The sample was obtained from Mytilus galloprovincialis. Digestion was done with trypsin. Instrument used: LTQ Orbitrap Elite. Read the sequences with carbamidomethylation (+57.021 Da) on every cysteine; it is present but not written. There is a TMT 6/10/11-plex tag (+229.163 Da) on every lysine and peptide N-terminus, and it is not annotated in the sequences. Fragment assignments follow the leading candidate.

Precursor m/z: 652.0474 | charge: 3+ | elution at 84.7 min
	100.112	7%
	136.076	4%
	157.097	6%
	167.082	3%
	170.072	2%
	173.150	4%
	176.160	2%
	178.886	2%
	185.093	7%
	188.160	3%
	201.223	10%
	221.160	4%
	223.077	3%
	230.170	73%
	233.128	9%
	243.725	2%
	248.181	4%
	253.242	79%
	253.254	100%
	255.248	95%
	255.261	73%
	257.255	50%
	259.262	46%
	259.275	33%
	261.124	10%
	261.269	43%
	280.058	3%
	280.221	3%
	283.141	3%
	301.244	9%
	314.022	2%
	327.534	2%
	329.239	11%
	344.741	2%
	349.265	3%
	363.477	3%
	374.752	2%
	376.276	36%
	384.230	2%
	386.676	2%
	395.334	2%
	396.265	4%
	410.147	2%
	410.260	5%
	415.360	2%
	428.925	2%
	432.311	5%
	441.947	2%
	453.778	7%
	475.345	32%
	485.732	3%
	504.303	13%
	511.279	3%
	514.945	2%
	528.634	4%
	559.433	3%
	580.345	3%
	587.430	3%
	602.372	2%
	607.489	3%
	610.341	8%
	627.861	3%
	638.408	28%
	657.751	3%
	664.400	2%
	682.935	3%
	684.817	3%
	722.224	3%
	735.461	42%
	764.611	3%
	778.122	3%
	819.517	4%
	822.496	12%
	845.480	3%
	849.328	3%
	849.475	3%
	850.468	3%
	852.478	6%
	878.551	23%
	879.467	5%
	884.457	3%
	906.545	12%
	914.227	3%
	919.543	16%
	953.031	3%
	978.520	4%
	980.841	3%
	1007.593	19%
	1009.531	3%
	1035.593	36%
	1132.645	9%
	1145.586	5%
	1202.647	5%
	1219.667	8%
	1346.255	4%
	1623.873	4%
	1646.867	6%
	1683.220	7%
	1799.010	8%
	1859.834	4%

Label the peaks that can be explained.
376.28 y1
475.35 y2
638.41 y3
735.46 y4
822.50 y5
919.54 y6
587.43 b1
344.74 b2^2
819.52 b3
410.26 b3^2
906.55 b4
453.78 b4^2
1035.59 b5
1132.65 b6
1219.67 b7
610.34 b7^2
1202.65 b7-NH3
559.43 a1
878.55 a4
1007.59 a5
136.08 imm(Y)
230.17 intact tag

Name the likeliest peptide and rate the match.
KTMSEPSPYVK
Probability: 99%
Lower-ranked matches: nothing close

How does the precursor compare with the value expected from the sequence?
m/z (calc) = 652.0477; error = -0.5 ppm.